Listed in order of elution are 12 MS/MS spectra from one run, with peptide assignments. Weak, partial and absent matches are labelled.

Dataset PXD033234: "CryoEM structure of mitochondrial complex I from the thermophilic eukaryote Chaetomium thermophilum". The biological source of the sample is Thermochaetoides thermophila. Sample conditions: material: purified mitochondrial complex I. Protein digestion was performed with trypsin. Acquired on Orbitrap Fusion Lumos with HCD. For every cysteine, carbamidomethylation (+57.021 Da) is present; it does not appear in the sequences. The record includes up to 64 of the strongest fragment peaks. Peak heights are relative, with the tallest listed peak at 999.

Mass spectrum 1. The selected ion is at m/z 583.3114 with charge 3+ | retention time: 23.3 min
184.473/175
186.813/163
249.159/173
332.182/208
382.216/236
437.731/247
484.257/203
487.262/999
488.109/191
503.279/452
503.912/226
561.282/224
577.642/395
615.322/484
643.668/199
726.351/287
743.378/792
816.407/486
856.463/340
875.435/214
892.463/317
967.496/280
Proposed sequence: QSRPPPTQLQQPSQR
Confidence: strong
Also possible: none
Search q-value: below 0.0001
From protein: Uncharacterized protein (CTHT_0011520, G0S0W9)
Peaks accounted for: 332.18 b6 2+ | 437.73 b8-H2O 2+ | 484.26 y8-NH3 2+ | 487.26 y4 | 503.28 b9 2+ | 615.32 y5 | 726.35 y6-NH3 | 743.38 y6 | 856.46 y7 | 875.44 b8-NH3 | 892.46 b8 | 967.50 y8-NH3

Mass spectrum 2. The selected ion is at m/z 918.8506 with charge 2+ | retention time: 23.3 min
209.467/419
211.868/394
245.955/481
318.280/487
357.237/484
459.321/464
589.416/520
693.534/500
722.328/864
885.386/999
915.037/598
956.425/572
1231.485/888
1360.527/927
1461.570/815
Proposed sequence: TGGCTEDCAYCAQSTR
Confidence: strong
Also possible: none
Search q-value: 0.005
From protein: biotin synthase (CTHT_0019570, G0S341)
Peaks accounted for: 722.33 y6 | 885.39 y7 | 956.43 y8 | 1231.49 y10 | 1360.53 y11 | 1461.57 y12

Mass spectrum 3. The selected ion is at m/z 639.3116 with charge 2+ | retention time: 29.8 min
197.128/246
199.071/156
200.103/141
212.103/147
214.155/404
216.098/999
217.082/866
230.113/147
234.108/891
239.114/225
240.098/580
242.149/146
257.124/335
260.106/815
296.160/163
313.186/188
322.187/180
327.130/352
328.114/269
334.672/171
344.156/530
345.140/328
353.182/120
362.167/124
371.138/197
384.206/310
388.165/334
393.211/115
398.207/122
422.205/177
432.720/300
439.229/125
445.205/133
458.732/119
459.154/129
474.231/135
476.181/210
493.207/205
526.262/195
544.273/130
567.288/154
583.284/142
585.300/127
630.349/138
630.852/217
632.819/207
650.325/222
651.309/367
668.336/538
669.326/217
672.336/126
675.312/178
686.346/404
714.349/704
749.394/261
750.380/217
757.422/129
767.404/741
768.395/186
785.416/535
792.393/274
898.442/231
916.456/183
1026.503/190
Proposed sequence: QIAGSQTVMQQS
Confidence: very strong
Also possible: none
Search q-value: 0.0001
From protein: Importin-95 (CTHT_0012280, G0S143)
Peaks accounted for: 212.10 internal-QT-H2O | 214.16 a2 | 216.10 y2-H2O | 217.08 y2-NH3 | 230.11 internal-QT | 234.11 y2 | 242.15 b2 | 257.12 internal-QQ | 260.11 internal-MQ | 296.16 b3-NH3 | 313.19 b3 | 344.16 y3-H2O | 345.14 y3-NH3 | 353.18 b4-NH3 | 362.17 y3 | 388.17 internal-MQQ | 439.23 b5-H2O | 476.18 y4-NH3 | 493.21 y4 | 567.29 b6-H2O | 585.30 b6 | 668.34 b7-H2O | 669.33 b7-NH3 | 675.31 y6-H2O | 686.35 b7 | 757.42 a8 | 767.40 b8-H2O | 768.40 b8-NH3 | 785.42 b8 | 898.44 b9-H2O | 916.46 b9 | 1026.50 b10-H2O

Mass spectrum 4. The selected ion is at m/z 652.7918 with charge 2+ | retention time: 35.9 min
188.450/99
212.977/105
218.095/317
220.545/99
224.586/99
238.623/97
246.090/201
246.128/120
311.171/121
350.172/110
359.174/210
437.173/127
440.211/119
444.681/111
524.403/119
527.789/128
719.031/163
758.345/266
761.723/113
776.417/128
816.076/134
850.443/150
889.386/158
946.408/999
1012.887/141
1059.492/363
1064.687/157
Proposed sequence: NMIGMGYYEAR
Confidence: strong
Also possible: none
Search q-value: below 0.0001
From protein: Glycine cleavage system P protein (CTHT_0010930, G0S0R1)
Peaks accounted for: 218.10 a2 | 246.09 b2 | 359.17 b3 | 758.35 y6 | 889.39 y7 | 946.41 y8 | 1059.49 y9

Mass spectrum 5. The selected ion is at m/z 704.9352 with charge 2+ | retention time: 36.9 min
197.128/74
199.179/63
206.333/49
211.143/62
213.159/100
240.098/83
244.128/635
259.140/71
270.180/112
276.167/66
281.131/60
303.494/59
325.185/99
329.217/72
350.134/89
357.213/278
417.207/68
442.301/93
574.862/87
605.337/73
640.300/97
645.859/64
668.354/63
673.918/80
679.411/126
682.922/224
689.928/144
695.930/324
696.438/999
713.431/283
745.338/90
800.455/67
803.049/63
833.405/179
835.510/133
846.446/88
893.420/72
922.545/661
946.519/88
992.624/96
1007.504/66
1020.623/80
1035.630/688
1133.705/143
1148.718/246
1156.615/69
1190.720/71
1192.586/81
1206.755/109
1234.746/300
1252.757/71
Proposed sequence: SGVILSRPPILTR
Confidence: very strong
Also possible: none
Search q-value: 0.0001
From protein: Large ribosomal subunit protein mL46 (CTHT_0026130, G0S6B2)
Peaks accounted for: 211.14 internal-PI | 213.16 internal-VI | 244.13 b3 | 259.14 y2-NH3 | 270.18 internal-GVI | 276.17 y2 | 329.22 a4 | 357.21 b4 | 574.86 y10-NH3 2+ | 679.41 y6-NH3 | 695.93 precursor-H2O 2+ | 696.44 y6 | 713.43 b7 | 835.51 y7-NH3 | 922.55 y8-NH3 | 992.62 a10 | 1020.62 b10 | 1035.63 y9-NH3 | 1133.71 b11 | 1148.72 y10-NH3 | 1206.76 a12 | 1234.75 b12

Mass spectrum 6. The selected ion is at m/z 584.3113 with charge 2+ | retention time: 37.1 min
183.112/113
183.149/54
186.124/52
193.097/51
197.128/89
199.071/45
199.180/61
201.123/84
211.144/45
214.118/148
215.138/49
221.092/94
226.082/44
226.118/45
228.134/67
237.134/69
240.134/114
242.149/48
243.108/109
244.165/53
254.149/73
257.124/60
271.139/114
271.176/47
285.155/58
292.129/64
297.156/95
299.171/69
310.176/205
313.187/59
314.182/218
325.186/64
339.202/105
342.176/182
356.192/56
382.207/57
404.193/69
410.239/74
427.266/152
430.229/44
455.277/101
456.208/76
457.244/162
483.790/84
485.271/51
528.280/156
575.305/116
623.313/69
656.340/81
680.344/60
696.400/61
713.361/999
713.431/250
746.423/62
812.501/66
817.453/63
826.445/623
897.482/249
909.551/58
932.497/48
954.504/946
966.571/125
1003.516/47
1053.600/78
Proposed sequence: GGVGALGQAFYK
Confidence: very strong
Also possible: none
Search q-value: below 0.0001
From protein: Mitochondrial import inner membrane translocase subunit TIM14 (CTHT_0025290, G0S5X7)
Peaks accounted for: 186.12 a3 | 214.12 b3 | 228.13 internal-VGA | 242.15 internal-GAL | 257.12 internal-GQA | 271.14 b4 | 285.16 internal-GVGA | 299.17 internal-LGQ | 310.18 y2 | 314.18 a5 | 342.18 b5 | 404.19 internal-GQAF | 457.24 y3 | 528.28 y4 | 575.31 precursor-H2O 2+ | 623.31 b8-NH3 | 656.34 y5 | 713.36 y6 | 826.45 y7 | 897.48 y8 | 954.50 y9
Probable co-eluting peptide: LSGPVQPSLLR (2+, m/z 583.85): 201.12 b2 | 713.43 y6 | 812.50 y7 | 909.55 y8 | 966.57 y9 | 1053.60 y10

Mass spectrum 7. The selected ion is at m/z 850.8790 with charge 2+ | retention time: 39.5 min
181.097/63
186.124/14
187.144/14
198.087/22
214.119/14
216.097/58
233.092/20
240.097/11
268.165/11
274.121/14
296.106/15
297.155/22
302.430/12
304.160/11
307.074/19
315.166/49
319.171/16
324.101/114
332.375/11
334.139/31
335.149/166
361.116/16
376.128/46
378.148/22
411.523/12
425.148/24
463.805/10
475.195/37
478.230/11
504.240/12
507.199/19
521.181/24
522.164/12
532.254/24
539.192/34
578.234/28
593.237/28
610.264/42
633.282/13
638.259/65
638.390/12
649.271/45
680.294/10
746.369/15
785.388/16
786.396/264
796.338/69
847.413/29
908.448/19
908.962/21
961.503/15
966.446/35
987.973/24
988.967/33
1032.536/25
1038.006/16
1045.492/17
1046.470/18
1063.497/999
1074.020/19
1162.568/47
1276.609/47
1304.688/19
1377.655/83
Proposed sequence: YCTNVPGIFAAGDCR
Confidence: very strong
Also possible: none
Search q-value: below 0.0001
From protein: Glutamate synthase [NADH] (CTHT_0008270, G0S005)
Peaks accounted for: 186.12 internal-NV-CO | 198.09 internal-TN-H2O | 214.12 internal-NV | 216.10 internal-TN | 268.17 internal-PGI | 296.11 a2 | 297.16 internal-TNV-H2O | 315.17 internal-TNV | 324.10 b2 | 335.15 y2 | 376.13 internal-CTN | 425.15 b3 | 475.20 internal-CTNV | 507.20 y4 | 521.18 b4-H2O | 522.16 b4-NH3 | 532.25 y10 2+ | 539.19 b4 | 578.23 y5 | 610.26 a5 | 638.26 b5 | 649.27 y6 | 796.34 y7 | 966.45 y9 | 1045.49 y10-H2O | 1046.47 y10-NH3 | 1063.50 y10 | 1162.57 y11 | 1276.61 y12 | 1377.66 y13

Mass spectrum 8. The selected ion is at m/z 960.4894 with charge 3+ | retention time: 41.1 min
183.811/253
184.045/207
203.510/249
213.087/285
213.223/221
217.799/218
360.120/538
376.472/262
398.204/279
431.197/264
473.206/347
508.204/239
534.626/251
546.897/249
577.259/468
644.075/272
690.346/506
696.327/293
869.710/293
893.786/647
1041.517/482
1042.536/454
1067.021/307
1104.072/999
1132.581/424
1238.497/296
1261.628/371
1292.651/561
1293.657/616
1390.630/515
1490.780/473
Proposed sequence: VTPDM(+15.99)LGSTGSITITKEDTIILNGDGSK
Confidence: weak
Also possible: none
Peaks accounted for: 360.12 internal-PDM(+15.99) | 473.21 internal-PDM(+15.99)L | 577.26 y6 | 690.35 y7 | 893.79 y26 3+ | 1104.07 y22 2+ | 1132.58 y11 | 1261.63 y12 | 1490.78 y14

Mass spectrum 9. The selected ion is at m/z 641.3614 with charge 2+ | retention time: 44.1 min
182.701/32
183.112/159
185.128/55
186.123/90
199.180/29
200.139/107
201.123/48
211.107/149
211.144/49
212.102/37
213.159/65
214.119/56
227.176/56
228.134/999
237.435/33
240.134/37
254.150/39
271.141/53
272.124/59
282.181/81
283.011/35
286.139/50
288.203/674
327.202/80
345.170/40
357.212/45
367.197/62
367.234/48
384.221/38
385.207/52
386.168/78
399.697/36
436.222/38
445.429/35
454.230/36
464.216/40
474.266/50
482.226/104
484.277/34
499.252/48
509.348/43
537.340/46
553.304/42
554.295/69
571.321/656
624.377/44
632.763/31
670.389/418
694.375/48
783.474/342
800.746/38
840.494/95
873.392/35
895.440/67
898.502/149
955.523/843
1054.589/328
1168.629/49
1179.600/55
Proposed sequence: LNVGDIVPADLR
Confidence: very strong
Also possible: none
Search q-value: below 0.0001
From protein: P-type Na(+) transporter (CTHT_0020970, G0S3G6)
Peaks accounted for: 186.12 internal-NV-CO | 200.14 a2 | 211.11 b2-NH3 | 213.16 internal-IV | 214.12 internal-NV | 228.13 b2 | 271.14 internal-NVG | 272.12 internal-VGD | 286.14 internal-GDI | 288.20 y2 | 327.20 b3 | 367.20 b4-NH3 | 384.22 b4 | 385.21 internal-VGDI | 386.17 internal-NVGD | 474.27 y4 | 482.23 b5-NH3 | 499.25 b5 | 553.30 y5-H2O | 554.30 y5-NH3 | 571.32 y5 | 670.39 y6 | 694.38 b7-NH3 | 783.47 y7 | 898.50 y8 | 955.52 y9 | 1054.59 y10 | 1168.63 y11

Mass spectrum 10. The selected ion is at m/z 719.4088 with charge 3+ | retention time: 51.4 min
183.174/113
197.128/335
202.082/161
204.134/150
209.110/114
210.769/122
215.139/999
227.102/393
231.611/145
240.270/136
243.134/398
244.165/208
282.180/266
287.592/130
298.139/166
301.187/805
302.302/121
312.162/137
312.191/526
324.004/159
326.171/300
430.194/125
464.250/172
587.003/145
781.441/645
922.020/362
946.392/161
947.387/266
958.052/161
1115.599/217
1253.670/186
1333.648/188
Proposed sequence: ELAPALPVLHSVFPELAAPGK
Confidence: strong
Also possible: none
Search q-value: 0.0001
From protein: Indole-diterpene biosynthesis protein PaxU (CTHT_0000690, G0RYV3)
Peaks accounted for: 197.13 internal-PV | 204.13 y2 | 215.14 a2 | 227.10 internal-PE | 243.13 b2 | 282.18 internal-LAP | 301.19 y3 | 464.25 b5-H2O | 781.44 y15 2+ | 922.02 y18 2+ | 1115.60 y11

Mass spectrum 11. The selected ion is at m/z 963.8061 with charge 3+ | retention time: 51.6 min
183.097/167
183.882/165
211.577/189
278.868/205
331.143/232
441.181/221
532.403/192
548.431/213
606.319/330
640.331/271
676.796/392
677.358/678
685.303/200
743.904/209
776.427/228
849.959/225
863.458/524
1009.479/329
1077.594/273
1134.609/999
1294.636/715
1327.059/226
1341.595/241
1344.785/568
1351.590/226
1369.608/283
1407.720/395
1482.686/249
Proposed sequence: ADRELNFYGSESILCGITSVATSVSGR
Confidence: strong
Also possible: none
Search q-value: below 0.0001
From protein: G protein beta subunit-like protein (CTHT_0026600, G0S6L1)
Peaks accounted for: 331.14 internal-LCG | 606.32 y6 | 676.80 b12-NH3 2+ | 677.36 y7 | 685.30 b12 2+ | 776.43 y8 | 863.46 y9 | 1009.48 b8 | 1077.59 y11 | 1134.61 y12 | 1294.64 y13 | 1351.59 b12-H2O | 1369.61 b12 | 1407.72 y14 | 1482.69 b13

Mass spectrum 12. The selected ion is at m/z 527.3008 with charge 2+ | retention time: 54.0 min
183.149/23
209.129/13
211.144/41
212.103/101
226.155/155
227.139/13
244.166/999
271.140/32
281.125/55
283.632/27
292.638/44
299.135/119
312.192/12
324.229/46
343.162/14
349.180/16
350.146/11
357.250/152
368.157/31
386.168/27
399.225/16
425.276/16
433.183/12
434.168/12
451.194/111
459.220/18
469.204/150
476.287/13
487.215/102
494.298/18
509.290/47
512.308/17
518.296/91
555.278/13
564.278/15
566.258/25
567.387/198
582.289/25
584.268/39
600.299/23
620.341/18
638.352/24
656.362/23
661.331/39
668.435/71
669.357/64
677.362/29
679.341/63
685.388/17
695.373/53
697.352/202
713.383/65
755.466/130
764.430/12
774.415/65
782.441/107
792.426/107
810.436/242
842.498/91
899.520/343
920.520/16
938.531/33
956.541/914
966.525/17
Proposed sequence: NDLIEKPPK
Confidence: weak
Also possible: none
Peaks accounted for: 226.16 y2-H2O | 227.14 y2-NH3 | 244.17 y2 | 343.16 b3 | 518.30 precursor-H2O 2+ | 685.39 a6 | 695.37 b6-H2O | 713.38 b6 | 782.44 a7 | 792.43 b7-H2O | 810.44 b7